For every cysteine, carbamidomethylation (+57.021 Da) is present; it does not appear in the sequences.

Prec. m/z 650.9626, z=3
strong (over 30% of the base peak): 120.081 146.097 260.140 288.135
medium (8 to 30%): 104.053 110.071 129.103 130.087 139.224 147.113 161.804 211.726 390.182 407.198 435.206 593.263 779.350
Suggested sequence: (+26.02)-FNFASDVLDHWADMEK (confidence 40%)
Precursor neutral mass: 1949.866 Da
Marked peaks: Imm-M at 104.053, Imm-H at 110.071, Imm-F at 120.081, y(1)-H2O at 129.103, y(1)-NH3 at 130.087, a(1) at 146.097, y(1) at 147.113, a(2) at 260.140, b(2) at 288.135, y(3) at 407.198, b(3) at 435.206, b(5) at 593.263, y(6) at 779.350

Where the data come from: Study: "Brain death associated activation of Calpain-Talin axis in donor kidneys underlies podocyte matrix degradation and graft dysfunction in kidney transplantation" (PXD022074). Sample species: Homo sapiens. Experimental condition: run type: fraction series; material: kidney cortex biopsy, pooled; fraction: gel slice 12. Digest: trypsin. The mass spectrometer was Q Exactive HF.